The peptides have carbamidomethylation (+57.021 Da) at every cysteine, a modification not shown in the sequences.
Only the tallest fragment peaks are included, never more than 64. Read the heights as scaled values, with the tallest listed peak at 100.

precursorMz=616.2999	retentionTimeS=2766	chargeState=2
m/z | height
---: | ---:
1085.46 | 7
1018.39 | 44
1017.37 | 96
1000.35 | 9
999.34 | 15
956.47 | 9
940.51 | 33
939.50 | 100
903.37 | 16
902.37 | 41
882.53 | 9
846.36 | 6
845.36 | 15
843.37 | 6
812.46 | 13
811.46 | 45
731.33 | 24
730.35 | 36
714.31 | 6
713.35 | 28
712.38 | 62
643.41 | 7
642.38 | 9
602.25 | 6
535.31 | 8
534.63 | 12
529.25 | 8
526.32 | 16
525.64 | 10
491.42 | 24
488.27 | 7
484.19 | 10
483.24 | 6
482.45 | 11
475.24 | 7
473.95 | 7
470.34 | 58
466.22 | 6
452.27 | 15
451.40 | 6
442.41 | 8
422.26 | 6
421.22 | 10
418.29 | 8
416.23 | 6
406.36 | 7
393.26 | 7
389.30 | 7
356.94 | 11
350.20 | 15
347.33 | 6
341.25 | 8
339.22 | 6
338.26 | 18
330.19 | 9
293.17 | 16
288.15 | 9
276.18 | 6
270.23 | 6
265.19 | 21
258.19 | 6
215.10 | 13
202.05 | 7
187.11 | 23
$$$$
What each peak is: 276.18 [y2 +EK]; 389.30 [y3 +I]; 526.32 [y4 +H]; 712.38 [y6 +DA]; 356.94 [y6++]; 811.46 [y7 +V]; 406.36 [y7++]; 882.53 [y8 +A]; 939.50 [y9 +G]; 470.34 [y9++]; 293.17 [b2 +YE]; 350.20 [b3 +G]; 421.22 [b4 +A]; 843.37 [b8]; 956.47 [b9 +I]; 1085.46 [b10 +E]; 258.19 [y2-H2O]; 265.19 [a2]; 393.26 [a4]; 713.35 [y6 iso1]; 812.46 [y7 iso1]; 940.51 [y9 iso1]
Putative peptide: YEGAVDAHIEK [99%]
Modifications: none | Monoisotopic mass: 1230.5881 Da | Mass error: -2.3 ppm | Intensity explained: 45% | Cleavages seen: 8 of 10 | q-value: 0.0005 | Organism: Bdellovibrio bacteriovorus | Stretches of unproven order: Y1-E2, D6-A7

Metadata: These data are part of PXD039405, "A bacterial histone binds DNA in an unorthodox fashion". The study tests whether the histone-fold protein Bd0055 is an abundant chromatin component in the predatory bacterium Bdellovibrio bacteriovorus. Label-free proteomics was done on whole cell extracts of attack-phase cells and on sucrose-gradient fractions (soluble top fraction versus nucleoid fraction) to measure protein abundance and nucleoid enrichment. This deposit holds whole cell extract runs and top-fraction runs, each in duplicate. Sample conditions: organism: Bdellovibrio bacteriovorus; material: cells; extract: sucrose gradient top fraction (soluble cytosolic proteins); method: LTQ Orbitrap Velos, CID, 120 min stepped gradient. The digestion used trypsin. Fragmentation type: CID. Fragments were measured at unit resolution, so match them within 0.5 m/z.